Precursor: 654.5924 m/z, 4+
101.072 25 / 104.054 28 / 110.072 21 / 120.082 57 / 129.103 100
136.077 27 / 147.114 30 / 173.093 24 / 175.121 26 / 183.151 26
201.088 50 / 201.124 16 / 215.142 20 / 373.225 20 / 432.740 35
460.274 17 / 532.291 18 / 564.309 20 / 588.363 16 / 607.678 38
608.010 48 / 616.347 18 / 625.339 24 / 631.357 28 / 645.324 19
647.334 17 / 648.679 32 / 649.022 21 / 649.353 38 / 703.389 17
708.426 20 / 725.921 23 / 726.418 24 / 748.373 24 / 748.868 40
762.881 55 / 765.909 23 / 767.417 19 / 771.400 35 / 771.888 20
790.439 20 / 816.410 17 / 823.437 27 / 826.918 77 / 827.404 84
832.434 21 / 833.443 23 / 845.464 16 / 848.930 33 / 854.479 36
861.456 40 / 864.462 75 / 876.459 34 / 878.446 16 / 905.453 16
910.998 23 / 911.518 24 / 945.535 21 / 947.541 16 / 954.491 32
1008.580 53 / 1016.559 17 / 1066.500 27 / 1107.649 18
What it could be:
1) VGAIREALDEHGFEQVPIMAYAAK [60%]
2) none of these [40%]
Marked peaks: {"immonium Q": 101.072, "immonium M": 104.054, "immonium H": 110.072, "immonium F": 120.082, "a(2)+": 129.103, "immonium Y": 136.077, "y(1)+": 147.114, "y(2)-NH3+": 201.124, "y(8)++": 432.740, "b(14)++": 762.881, "y(7)+": 767.417, "b(15)++": 826.918, "y(8)+": 864.462}
Looks chimeric with: AALQEHALLALEDKVWR, 3+, precursor 655.04. Ions: y(1)+ 175.121, y(3)+ 460.274, y(4)+ 588.363, y(6)+ 832.434, b(9)+ 947.541, y(8)+ 1016.559

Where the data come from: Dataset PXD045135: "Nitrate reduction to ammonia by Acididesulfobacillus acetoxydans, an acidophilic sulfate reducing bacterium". The sample was sourced from Acididesulfobacillus acetoxydans. Sample conditions: strain: DSM 29876; material: cells; medium: anoxic basal medium with glycerol and yeast extract; time: mid-exponential phase; treatment: nitrate as electron acceptor (20 mM nitrate). Cleavage enzyme: trypsin. Spectra from Orbitrap Exploris 480, fragmentation method HCD.